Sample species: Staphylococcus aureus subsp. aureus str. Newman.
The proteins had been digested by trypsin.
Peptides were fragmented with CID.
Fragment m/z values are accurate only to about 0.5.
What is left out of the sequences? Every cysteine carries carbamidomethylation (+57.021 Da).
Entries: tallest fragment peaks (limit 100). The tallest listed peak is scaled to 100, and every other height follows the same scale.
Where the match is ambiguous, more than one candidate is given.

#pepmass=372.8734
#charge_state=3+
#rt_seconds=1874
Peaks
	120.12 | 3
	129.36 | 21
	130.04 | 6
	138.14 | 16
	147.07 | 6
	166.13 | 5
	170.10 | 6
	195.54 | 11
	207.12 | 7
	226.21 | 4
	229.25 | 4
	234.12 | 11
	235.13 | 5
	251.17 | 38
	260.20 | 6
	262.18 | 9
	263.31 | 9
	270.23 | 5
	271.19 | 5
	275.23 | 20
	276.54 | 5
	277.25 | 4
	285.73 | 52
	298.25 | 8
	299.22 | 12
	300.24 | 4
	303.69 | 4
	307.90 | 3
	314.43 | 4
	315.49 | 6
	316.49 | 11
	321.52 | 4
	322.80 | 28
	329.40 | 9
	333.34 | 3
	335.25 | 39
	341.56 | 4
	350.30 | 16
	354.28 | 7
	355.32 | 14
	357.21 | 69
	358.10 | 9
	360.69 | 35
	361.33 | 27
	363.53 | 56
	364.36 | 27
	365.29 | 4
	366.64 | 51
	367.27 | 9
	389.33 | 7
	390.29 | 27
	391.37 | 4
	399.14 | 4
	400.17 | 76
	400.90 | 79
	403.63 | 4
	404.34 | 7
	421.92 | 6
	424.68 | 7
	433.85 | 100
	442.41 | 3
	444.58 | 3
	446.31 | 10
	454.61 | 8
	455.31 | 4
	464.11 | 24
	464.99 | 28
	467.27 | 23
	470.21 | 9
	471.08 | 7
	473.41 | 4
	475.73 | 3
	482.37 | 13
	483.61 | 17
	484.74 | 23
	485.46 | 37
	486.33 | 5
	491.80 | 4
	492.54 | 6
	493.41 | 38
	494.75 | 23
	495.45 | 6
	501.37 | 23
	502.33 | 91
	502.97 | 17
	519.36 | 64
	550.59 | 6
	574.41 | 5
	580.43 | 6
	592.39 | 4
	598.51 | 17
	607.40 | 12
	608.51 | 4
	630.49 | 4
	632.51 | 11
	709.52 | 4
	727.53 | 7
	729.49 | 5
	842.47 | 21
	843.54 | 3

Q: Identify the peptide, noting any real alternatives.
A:
- IHSFIEDKK, probability 0.99

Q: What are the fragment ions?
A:
275.23: y2
138.14: y2++
390.29: y3
519.36: y4
260.20: y4++
632.51: y5
433.85: y7++
502.33: y8++
335.25: y8+++
251.17: b2
598.51: b5
727.53: b6
842.47: b7
501.37: y4-H2O
467.27: b4-H2O
580.43: b5-H2O
355.32: b6-H2O++
367.27: precursor-H2O+++
120.12: immonium F
391.37: y3 M+1
843.54: b7 M+1

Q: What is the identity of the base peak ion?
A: The peak at m/z 433.85 comes from y7++, that is, the last 7 residues (SFIEDKK), charge 2+.

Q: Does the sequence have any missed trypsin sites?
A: The chain stayed uncut after K8, which makes 1.

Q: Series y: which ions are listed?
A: y2, y3, y4, y5, y7 and y8.